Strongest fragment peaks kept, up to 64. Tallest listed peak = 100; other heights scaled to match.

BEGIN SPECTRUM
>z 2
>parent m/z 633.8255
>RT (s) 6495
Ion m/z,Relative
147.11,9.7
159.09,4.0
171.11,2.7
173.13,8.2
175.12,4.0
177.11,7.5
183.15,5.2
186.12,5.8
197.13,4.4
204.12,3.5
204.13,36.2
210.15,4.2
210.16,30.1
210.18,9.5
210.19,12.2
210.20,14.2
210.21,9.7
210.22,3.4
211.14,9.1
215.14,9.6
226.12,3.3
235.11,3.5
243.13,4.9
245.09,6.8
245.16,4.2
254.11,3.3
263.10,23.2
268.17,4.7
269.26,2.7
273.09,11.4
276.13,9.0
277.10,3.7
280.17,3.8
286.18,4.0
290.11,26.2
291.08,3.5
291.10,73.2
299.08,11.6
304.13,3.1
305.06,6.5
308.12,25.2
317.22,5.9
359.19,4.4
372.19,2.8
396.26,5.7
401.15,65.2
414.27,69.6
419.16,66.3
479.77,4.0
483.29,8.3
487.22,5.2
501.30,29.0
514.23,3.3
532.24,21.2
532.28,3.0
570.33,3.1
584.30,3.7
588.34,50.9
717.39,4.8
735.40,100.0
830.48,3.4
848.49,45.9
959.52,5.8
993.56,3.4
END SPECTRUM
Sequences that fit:
  (fo)-DFQLFSSPLGK (prob. 85%)
Modifications: formylation on the N-terminus
Chemical formula: C59H87N13O18
Theoretical neutral mass: 1265.6292 Da
Share of listed intensity explained: 73%
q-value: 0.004
Taxon: Mus musculus
Measured neutral mass: 1265.636 Da
Annotation: 147.11 y1; 171.11 int. LG; 183.15 int. PL-CO; 186.12 y2-H2O; 204.13 y2; 211.14 int. PL; 235.11 int. FS; 263.10 a2; 268.17 int. PLG; 273.09 b2-H2O; 276.13 int. FQ; 291.10 b2; 317.22 y3; 396.26 y4-H2O; 401.15 b3-H2O; 414.27 y4; 419.16 b3; 479.77 y9-H2O^2; 483.29 y5-H2O; 501.30 y5; 514.23 b4-H2O; 532.24 b4; 570.33 y6-H2O; 588.34 y6; 717.39 y7-H2O; 735.40 y7; 830.48 y8-H2O; 848.49 y8; 959.52 y9-NH3

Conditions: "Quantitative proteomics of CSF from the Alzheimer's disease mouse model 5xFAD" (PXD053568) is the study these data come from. The sample analysed here came from Mus musculus. Recorded for this sample: material: cerebrospinal fluid. The peptides result from digestion with trypsin. Recorded with HCD fragmentation (instrument: Q Exactive HF).